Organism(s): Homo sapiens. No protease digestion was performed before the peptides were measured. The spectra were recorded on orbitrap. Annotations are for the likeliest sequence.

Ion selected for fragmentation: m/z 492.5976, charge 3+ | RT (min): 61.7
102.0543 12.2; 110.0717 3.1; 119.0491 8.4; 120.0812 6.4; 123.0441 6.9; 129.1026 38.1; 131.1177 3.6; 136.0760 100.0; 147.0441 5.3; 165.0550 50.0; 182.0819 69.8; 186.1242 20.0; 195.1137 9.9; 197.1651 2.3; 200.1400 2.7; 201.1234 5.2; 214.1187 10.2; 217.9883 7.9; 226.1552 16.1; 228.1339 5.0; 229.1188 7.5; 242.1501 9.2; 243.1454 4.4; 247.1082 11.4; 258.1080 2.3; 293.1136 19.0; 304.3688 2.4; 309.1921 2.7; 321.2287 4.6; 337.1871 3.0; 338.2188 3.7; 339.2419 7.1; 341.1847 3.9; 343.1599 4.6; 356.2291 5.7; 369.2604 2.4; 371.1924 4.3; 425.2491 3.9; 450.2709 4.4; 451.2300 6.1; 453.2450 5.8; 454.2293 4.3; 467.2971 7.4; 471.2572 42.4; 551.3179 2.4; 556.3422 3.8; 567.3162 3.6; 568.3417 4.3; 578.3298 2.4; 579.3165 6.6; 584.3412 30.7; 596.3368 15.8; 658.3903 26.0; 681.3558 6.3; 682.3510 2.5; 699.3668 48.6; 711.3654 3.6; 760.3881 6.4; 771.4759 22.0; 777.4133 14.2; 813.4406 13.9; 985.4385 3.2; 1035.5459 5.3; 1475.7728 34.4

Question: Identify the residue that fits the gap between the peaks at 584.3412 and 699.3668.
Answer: The difference is 115.0256, which corresponds to aspartate (D), residue mass 115.0269.

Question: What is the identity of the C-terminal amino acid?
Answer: Residue: tyrosine (Y).

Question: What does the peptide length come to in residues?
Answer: The peptide is 12 residues long.

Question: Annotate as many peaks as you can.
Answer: 182.08 [y1] | 777.41 [y6] | 243.15 [b2] | 356.23 [b3] | 471.26 [b4] | 584.34 [b5] | 699.37 [b6] | 293.11 [y2-H2O] | 760.39 [y6-NH3] | 338.22 [b3-H2O] | 453.25 [b4-H2O] | 454.23 [b4-NH3] | 567.32 [b5-NH3] | 681.36 [b6-H2O] | 341.18 [b6-H2O^2+] | 556.34 [a5] | 1475.77 [prec] | 200.14 [NL-CO internal] | 201.12 [LD-CO internal] | 226.16 [PK internal] | 228.13 [NL internal] | 229.12 [LD internal] | 242.15 [LQ internal] | 258.11 [QE internal] | 339.24 [PKL internal] | 343.16 [NLD internal] | 371.19 [LQE internal] | 467.30 [PKLQ internal] | 596.34 [PKLQE internal] | 102.05 [imm. E] | 136.08 [imm. Y]

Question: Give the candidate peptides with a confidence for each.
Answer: KNLDIDPKLQEY (secure)

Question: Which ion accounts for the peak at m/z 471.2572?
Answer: The ion observed at m/z 471.2572 is b4. It represents the first 4 residues (KNLD), charge 1+.

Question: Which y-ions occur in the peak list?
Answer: y1 and y6.

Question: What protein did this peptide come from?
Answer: La-related protein 1 (LARP1, Q6PKG0), residues 1003 to 1014.